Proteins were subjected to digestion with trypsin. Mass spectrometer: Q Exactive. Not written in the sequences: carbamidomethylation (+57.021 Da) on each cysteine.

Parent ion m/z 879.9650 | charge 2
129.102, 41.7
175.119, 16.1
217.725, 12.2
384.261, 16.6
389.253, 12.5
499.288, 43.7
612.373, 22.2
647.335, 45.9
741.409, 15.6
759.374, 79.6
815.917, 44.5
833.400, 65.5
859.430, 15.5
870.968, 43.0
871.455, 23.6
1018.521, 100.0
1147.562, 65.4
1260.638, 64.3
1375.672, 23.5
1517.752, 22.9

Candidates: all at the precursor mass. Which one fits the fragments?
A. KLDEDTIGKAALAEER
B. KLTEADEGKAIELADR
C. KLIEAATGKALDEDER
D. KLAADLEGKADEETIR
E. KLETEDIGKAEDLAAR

Answer: D
A count of matched b and y ions gives 4 for A, 4 for B, 4 for C, 15 for D and 4 for E.

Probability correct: 0.99
Labelled peaks:
* 175.12 = y1
* 384.26 = b4
* 389.25 = y3
* 499.29 = b5
* 612.37 = b6
* 647.34 = y5
* 741.41 = b7
* 759.37 = y14++
* 815.92 = y15++
* 833.40 = y7
* 870.97 = precursor-H2O++
* 871.46 = precursor-NH3++
* 1018.52 = y9
* 1147.56 = y10
* 1260.64 = y11
* 1375.67 = y12
* 1517.75 = y14